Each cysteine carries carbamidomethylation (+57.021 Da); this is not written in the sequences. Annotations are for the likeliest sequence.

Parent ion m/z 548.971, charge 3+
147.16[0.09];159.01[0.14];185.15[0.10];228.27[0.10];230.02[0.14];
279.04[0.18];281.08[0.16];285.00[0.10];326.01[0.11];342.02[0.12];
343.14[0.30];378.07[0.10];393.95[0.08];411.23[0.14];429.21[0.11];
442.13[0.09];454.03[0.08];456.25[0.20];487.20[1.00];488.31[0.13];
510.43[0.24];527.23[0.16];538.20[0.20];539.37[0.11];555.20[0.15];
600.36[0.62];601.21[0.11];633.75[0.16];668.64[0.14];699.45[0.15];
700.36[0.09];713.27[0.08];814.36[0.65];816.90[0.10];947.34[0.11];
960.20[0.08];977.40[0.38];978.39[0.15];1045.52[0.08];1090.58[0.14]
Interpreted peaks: 147.16 (y1), 487.20 (y4), 600.36 (y5), 699.45 (y6), 814.36 (y7), 977.40 (y8), 1090.58 (y9), 442.13 (b4), 555.20 (b5), 1045.52 (b9), 538.20 (b5-NH3), 185.15 (a2), 527.23 (a5), 159.01 (W immonium), 488.31 (y4 M+1), 601.21 (y5 M+1), 978.39 (y8 M+1)
Peptide: VLDNLLYDVIGPWK, probability 0.99
PTMs: none
Calculated mass: 1643.8923 Da
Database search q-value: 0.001
Source protein: Uncharacterized protein (HMPREF0389_00225, D6GRL9)
Location: 152-165
Neutral mass: 1643.891 Da
Residues the ladder does not order: V1-N4, G11-W13

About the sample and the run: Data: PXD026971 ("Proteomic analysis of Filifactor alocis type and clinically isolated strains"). Species sampled: Filifactor alocis. Plate-grown cells (FAA, anaerobic, 3 days) suspended in PBS, digested with PreOmics iST kit; nano-LC C18 (EASY-Spray) 110 min gradient, Orbitrap Fusion DDA, HCD ion trap MS/MS; pooled reference sample for Progenesis label-free quantification. The sample: material: cells; medium: fastidious anaerobe agar; time: 3 days; extract: tryptic digest (PreOmics iST). Enzyme: trypsin. Instrument and fragmentation method: Orbitrap Fusion, HCD. Fragment m/z values are accurate only to about 0.5.